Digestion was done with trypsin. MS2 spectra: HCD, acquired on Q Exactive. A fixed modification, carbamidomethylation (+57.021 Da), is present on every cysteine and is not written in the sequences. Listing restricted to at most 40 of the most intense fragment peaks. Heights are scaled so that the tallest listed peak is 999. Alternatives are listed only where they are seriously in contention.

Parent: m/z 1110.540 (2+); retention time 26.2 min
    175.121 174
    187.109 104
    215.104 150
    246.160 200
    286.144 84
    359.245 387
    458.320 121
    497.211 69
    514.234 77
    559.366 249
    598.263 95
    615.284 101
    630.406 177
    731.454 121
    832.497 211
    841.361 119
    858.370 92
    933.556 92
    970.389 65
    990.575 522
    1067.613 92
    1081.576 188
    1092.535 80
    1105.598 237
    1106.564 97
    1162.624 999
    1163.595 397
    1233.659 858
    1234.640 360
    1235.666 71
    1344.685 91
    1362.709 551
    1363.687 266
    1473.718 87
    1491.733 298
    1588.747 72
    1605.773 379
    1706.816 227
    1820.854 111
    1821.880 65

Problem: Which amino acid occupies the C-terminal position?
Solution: Residue: arginine (R).

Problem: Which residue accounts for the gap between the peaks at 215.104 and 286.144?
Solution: The gap equals 71.040 and corresponds to alanine (A), which has a residue mass of 71.037.

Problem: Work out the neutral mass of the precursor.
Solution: The m/z less the proton mass (1.00728), all multiplied by 2, is 2219.065 Da.

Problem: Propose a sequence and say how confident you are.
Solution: DVANNTNEEAGDGTTTATVLAR
ID confidence: 0.99
Other candidates: none

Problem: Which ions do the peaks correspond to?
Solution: 1162.624 (y12), 1233.659 (y13), 1362.709 (y14), 990.575 (y10), 359.245 (y3), 1605.773 (y16), 1491.733 (y15), 559.366 (y5), 1105.598 (y11), 1706.816 (y17), 832.497 (y8), 246.160 (y2), 630.406 (y6), 175.121 (y1), 215.104 (b2), 458.320 (y4), 731.454 (y7), 1820.854 (y18), 187.109 (a2), 615.284 (b6), 598.263 (b6-NH3), 933.556 (y9), 858.370 (b8), 1344.685 (y14-H2O), 1473.718 (y15-H2O), 286.144 (b3), 514.234 (b5), 1588.747 (y16-NH3), 497.211 (b5-NH3), 970.389 (b9-NH3)

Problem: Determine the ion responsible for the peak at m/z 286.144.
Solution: m/z 286.144 represents b3, namely the first 3 residues (DVA), charge 1+.

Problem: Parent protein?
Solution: 60 kDa heat shock protein, mitochondrial (HSPD1, P10809), residues 100 to 121.

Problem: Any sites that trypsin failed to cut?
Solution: There are none.